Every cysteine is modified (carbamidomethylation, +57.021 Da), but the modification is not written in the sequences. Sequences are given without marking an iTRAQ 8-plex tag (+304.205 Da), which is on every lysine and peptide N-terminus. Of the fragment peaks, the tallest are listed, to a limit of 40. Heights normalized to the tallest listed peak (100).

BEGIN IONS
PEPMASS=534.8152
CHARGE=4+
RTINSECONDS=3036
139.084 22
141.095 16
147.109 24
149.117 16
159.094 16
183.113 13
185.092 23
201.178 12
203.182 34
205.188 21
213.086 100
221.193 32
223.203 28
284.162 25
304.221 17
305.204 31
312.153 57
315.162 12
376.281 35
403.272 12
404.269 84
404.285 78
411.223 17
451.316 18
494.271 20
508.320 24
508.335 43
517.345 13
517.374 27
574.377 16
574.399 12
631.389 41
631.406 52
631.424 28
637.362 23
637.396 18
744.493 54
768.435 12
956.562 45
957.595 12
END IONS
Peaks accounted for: 451.32 -> y1 | 508.34 -> y2 | 768.44 -> y4 | 404.29 -> b1 | 517.37 -> b2 | 574.38 -> b3 | 631.41 -> b4 | 744.49 -> b5 | 956.56 -> b7 | 376.28 -> a1 | 312.15 -> int(PDV) | 411.22 -> int(PDVV)
First choice: VIGGLPDVVTIMEGK - almost certain, 99%
Modifications: only the fixed ones; Molecular formula: C82[13C]14H166N22[15N]2O27S; Theoretical neutral mass: 2135.2485 Da; Precursor error: -7.9 ppm; Intensity explained: 38%; Precursor neutral mass: 2135.232 Da

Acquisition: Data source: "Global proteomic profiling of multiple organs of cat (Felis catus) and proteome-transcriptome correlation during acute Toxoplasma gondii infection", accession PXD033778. The origin of the sample is Felis catus. Recorded for this sample: time: 7 days post-infection. Digest: trypsin. Measured on TripleTOF 5600.